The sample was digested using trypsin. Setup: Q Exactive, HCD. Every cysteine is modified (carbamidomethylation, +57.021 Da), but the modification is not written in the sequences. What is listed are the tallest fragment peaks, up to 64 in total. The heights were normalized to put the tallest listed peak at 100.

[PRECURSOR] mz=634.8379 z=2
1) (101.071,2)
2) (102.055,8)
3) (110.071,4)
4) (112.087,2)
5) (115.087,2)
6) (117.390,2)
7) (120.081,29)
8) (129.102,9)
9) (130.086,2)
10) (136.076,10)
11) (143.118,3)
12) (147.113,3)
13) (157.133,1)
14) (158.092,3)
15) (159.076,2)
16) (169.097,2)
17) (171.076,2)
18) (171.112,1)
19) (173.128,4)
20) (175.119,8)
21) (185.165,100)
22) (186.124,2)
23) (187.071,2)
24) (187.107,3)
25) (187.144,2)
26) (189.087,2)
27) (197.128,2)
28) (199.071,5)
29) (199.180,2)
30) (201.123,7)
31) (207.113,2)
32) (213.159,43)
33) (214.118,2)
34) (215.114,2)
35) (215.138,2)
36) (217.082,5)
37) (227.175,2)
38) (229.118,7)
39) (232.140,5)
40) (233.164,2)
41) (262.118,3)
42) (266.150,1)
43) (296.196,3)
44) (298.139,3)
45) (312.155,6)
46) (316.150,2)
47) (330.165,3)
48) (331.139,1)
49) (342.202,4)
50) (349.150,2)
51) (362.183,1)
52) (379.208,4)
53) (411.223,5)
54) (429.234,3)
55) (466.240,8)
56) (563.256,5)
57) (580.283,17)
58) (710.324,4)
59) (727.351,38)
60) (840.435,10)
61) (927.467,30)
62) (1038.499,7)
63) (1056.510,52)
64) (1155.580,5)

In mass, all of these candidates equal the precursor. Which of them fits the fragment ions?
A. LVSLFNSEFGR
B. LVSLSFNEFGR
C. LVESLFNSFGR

C. Matching b and y ions: 6 for A, 6 for B and 13 for C.

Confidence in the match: almost certain
What each peak is: [(102.055, "Imm-E"), (112.087, "Imm-R-NH3"), (120.081, "Imm-F"), (158.092, "y1-NH3"), (173.128, "internal-SL-CO"), (175.119, "y1"), (185.165, "a2"), (189.087, "internal-ES-CO"), (199.071, "internal-ES-H2O"), (201.123, "internal-SL"), (213.159, "b2"), (215.114, "y2-NH3"), (217.082, "internal-ES"), (229.118, "internal-VE"), (232.140, "y2"), (262.118, "internal-FN"), (298.139, "internal-VES-H2O"), (312.155, "internal-ESL-H2O"), (316.150, "internal-VES"), (330.165, "internal-ESL"), (331.139, "internal-FNS-H2O"), (342.202, "b3"), (349.150, "internal-FNS"), (362.183, "y3-NH3"), (379.208, "y3"), (411.223, "b4-H2O"), (429.234, "b4"), (466.240, "y4"), (563.256, "y5-NH3"), (580.283, "y5"), (710.324, "y6-NH3"), (727.351, "y6"), (840.435, "y7"), (927.467, "y8"), (1038.499, "y9-H2O"), (1056.510, "y9"), (1155.580, "y10")]